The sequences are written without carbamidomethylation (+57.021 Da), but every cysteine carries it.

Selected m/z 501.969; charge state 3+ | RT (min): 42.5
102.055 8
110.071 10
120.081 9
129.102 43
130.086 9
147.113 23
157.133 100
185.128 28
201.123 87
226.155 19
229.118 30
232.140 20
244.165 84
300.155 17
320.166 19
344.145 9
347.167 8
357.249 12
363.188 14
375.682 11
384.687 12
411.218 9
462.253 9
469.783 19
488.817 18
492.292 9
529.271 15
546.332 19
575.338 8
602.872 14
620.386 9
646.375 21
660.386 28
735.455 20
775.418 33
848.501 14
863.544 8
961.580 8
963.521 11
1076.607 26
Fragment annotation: 147.113 y1+ +K | 244.165 y2+ +P | 357.249 y3+ +L | 735.455 y6+ +HQI | 863.544 y7+ +K | 488.817 y8++ +L | 546.332 y9++ +N(+0.98) | 602.872 y10++ +L | 660.386 y11++ +D | 185.128 b2+ +AL | 300.155 b3+ +D | 129.102 y1-H2O+ | 130.086 y1-NH3+ | 226.155 y2-H2O+ | 157.133 a2+ | 201.123 int LD-CO | 229.118 int LD | 344.145 int DLN(+0.98) | 492.292 int HQIL | 110.071 H immonium
Best candidate: ALDLN(+0.98)LKHQILPK
Confidence: 99%
Close rivals: n/a
Chemical formula: C69H118N18O19
Explained intensity: 67%
Cleavages seen: 9 of 12
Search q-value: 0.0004
Protein: Cytochrome b-c1 complex subunit 7 (UQCRB, P14927)
Species: Homo sapiens
Precursor neutral mass: 1502.885 Da

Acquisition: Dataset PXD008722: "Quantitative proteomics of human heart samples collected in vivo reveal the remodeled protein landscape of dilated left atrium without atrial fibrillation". The sample originates from Homo sapiens. The sample: material: right atrium biopsy; clinical group: mitral valve regurgitation; fraction: 4. Enzyme: trypsin. These are HCD spectra acquired on Q Exactive.